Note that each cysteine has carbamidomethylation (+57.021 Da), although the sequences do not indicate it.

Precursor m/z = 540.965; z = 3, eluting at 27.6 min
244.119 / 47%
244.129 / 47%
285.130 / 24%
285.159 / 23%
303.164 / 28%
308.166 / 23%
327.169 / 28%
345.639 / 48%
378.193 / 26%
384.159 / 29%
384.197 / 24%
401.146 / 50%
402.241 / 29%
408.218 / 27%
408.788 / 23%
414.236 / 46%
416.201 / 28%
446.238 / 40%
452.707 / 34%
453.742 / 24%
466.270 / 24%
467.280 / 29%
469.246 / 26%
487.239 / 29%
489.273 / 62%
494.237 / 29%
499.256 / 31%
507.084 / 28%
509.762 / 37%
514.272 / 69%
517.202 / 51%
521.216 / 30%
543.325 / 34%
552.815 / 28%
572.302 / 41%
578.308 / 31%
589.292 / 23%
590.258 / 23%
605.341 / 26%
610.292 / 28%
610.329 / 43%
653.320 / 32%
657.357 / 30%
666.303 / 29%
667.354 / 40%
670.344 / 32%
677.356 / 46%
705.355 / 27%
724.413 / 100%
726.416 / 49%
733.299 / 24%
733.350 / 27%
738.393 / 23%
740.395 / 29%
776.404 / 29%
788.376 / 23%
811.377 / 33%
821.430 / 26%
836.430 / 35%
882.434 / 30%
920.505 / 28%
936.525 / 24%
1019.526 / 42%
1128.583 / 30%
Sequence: AHVGGTSLAPQLSGVAR
Confidence: fair, 70%
What each peak is:
- 308.166: b3
- 402.241: y4
- 414.236: y8++
- 446.238: b10++
- 489.273: y5
- 610.292: b7
- 610.329: b13++
- 657.357: y14++
- 705.355: b8-H2O
- 776.404: b9-H2O
- 1019.526: b11

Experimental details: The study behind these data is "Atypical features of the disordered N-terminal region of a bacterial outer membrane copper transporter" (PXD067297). Sample organism: Caulobacter vibrioides NA1000. Sample conditions: strain: NA1000; medium: PYE. Cleavage enzyme: trypsin. Spectra from timsTOF Pro.